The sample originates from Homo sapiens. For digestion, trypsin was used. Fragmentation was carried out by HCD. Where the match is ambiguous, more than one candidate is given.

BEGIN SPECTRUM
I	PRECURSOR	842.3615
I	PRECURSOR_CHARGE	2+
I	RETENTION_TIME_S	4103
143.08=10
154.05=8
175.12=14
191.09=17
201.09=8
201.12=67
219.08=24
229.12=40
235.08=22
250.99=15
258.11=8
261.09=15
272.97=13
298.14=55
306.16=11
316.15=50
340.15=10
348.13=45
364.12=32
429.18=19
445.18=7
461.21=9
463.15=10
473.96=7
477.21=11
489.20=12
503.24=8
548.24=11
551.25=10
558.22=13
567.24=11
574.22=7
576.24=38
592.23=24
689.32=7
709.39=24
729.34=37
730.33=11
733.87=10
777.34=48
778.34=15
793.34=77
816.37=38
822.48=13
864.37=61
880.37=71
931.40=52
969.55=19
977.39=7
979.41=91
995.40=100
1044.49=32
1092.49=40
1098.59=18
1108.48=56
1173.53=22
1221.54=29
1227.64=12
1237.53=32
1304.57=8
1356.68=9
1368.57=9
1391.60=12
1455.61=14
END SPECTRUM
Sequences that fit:
1. DISMEIDSPENM[Oxidation]MR (prob. 80%)
2. DISMEIDSPENMM[Oxidation]R (prob. 20%)
The fragments leave the site open.
Protein: Coiled-coil domain-containing protein 6 (CCDC6, Q16204); Measured neutral mass: 1682.708 Da
Peak labels, taking the likeliest candidate: 175.12 y1 | 191.09 int. SM-CO | 201.12 a2 | 219.08 int. SM | 229.12 b2 | 261.09 int. ME | 298.14 b3-H2O | 306.16 y2 | 316.15 b3 | 348.13 int. SME | 429.18 b4-H2O | 461.21 int. ISME | 489.20 y8-H2O^2 | 503.24 y4-CH4SO | 548.24 a5 | 558.22 b5-H2O | 567.24 y4 | 576.24 b5 | 689.32 b6 | 729.34 y6-CH4SO | 793.34 y6 | 816.37 y7-CH4SO | 880.37 y7 | 931.40 y8-CH4SO | 977.39 y8-H2O | 995.40 y8 | 1044.49 y9-CH4SO | 1108.48 y9 | 1173.53 y10-CH4SO | 1237.53 y10 | 1304.57 y11-CH4SO | 1368.57 y11 | 1391.60 y12-CH4SO | 1455.61 y12
Probably co-isolated: AEQEEEFISNTLFK/2 at m/z 842.91, with 201.09 b2 | 709.39 y6 | 822.48 y7 | 969.55 y8 | 1098.59 y9 | 1356.68 y11